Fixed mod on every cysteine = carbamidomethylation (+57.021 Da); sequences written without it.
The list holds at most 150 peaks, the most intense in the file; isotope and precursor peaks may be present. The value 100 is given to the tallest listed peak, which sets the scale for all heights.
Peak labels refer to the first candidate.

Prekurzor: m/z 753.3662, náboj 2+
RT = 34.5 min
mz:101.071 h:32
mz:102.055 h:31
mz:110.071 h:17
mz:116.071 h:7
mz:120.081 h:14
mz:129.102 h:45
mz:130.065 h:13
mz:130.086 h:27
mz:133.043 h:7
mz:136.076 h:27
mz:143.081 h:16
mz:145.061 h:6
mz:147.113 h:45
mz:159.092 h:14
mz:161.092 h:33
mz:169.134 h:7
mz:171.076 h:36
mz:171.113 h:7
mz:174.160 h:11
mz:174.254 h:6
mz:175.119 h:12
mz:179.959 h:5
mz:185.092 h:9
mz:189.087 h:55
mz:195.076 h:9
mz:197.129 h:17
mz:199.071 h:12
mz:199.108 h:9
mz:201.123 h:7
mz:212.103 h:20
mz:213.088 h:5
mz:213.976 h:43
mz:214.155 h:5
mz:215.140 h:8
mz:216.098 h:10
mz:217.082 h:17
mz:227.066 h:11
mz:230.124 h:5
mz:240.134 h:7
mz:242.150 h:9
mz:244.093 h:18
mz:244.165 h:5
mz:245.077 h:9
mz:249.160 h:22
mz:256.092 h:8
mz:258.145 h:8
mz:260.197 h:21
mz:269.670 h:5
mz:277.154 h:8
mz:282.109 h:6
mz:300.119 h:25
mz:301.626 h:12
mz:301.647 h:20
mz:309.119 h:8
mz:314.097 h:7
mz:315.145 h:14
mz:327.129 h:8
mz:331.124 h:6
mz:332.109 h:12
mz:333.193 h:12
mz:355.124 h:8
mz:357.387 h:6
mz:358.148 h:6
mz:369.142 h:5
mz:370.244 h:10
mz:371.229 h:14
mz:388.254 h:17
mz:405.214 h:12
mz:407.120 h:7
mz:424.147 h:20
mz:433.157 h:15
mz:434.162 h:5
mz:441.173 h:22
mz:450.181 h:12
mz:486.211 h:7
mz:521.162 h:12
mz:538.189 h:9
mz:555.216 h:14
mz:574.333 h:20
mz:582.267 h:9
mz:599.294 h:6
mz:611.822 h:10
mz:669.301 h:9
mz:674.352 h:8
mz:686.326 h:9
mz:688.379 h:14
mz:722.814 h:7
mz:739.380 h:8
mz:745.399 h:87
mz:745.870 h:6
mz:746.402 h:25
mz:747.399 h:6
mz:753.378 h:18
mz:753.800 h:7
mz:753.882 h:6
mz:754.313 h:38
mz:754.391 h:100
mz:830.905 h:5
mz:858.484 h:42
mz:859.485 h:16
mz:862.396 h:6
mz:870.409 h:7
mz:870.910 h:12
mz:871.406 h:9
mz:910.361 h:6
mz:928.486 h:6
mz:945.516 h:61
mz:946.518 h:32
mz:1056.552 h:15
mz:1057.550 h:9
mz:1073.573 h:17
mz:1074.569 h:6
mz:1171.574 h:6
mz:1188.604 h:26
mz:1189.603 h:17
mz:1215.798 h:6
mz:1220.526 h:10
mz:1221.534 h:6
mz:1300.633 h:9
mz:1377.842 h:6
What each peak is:
- 147.11: y1
- 260.20: y2
- 388.25: y3
- 574.33: y4
- 688.38: y5
- 745.40: y6
- 858.48: y7
- 945.52: y8
- 1073.57: y9
- 1188.60: y10
- 189.09: b2
- 433.16: b4
- 129.10: y1-H2O
- 130.09: y1-NH3
- 370.24: y3-H2O
- 371.23: y3-NH3
- 928.49: y8-NH3
- 1056.55: y9-NH3
- 1171.57: y10-NH3
- 171.08: b2-H2O
- 300.12: b3-H2O
- 161.09: a2
- 240.13: internal SLG-H2O
- 258.15: internal SLG
- 314.10: internal SED-H2O
- 331.12: internal DQS
- 332.11: internal SED
- 358.15: internal GNW
- 486.21: internal GNWQ
- 101.07: imm. Q
- 102.06: imm. E
- 159.09: imm. W
- 434.16: b4 iso1
- 746.40: y6 iso1
- 747.40: y6 iso2
- 859.49: y7 iso1
- 946.52: y8 iso1
- 1057.55: y9-NH3 iso1
- 1074.57: y9 iso1
- 1189.60: y10 iso1
Best match: TSEDQSLGNWQIK
Confidence: 0.99
Mods: none | Elemental formula: C64H100N18O24 | Precursor mass error: +1.4 ppm | Bond coverage: 11 of 12 | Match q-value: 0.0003 | Species: Xenopus laevis | Order not shown by the fragments: T1-S2

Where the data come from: Sample origin: Xenopus laevis. The study characterises the protein composition of calvaria (frontoparietal) bone from metamorphic Xenopus laevis tadpoles, to compare variation between sister proteins produced by gene duplication. Bone matrix proteins were extracted sequentially with guanidine (E1) and then EDTA (E2) and analysed by shotgun proteomics. Experimental condition: material: calvaria bone (frontoparietal); time: stage NF60 (metamorphic tadpole). Proteins were subjected to digestion with trypsin. MS instrument: Q Exactive HF-X | fragmentation: HCD.